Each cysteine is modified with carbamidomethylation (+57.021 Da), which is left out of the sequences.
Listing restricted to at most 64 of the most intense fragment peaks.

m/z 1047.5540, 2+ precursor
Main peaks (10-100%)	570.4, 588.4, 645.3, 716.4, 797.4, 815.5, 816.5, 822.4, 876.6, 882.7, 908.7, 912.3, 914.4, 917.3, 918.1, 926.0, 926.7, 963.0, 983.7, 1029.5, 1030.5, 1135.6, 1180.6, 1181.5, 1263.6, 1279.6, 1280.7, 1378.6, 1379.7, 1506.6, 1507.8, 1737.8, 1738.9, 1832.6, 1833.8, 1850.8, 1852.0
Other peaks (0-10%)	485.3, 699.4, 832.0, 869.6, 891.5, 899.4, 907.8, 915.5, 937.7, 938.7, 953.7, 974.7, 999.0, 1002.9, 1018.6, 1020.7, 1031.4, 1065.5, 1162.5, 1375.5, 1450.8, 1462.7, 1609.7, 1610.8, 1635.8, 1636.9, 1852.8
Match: VACKEGAVVDSSTSAFKIPK
Chance of being right: 99%
Modified residues: only the fixed ones | Theoretical neutral mass: 2093.0827 Da | Precursor error: +5.1 ppm | Matched intensity: 66% | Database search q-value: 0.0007 | Measured neutral mass: 2093.093 Da | Residues the ladder does not order: V1-C3, T13-A15
Assigned peaks: y4 (485.3), b5-H2O (570.4), b5 (588.4), b6 (645.3), b7-NH3 (699.4), b7 (716.4), b8-H2O (797.4), b8 (815.5), b8+i (816.5), b17^2 (869.6), y17^2 (882.7), y8 (891.5), b9 (914.4), b9+i (915.5), b18^2 (926.0), y18-H2O^2 (953.7), b19^2 (974.7), b10 (1029.5), b10+i (1030.5), y10 (1065.5), y11-H2O (1162.5), y11 (1180.6), y11+i (1181.5), y12 (1279.6), y12+i (1280.7), y13 (1378.6), y13+i (1379.7), b15 (1462.7), y15 (1506.6), y15+i (1507.8), b16 (1609.7), b16+i (1610.8), y16 (1635.8), y16+i (1636.9), b17 (1737.8), b17+i (1738.9), b18-NH3 (1833.8), b18 (1850.8), b18+i (1852.0)

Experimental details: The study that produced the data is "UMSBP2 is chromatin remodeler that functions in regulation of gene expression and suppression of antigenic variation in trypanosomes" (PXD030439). The sample comes from Trypanosoma brucei. Sample details: material: cell lysate; treatment: affinity pull-down with TbUMSBP2 bait; extract: high-salt eluate, SDS-PAGE gel band, tryptic digest. Proteins were cut into peptides with trypsin. MS/MS on LTQ Orbitrap, fragmentation by CID. Expect fragment mass errors of up to 0.5 m/z.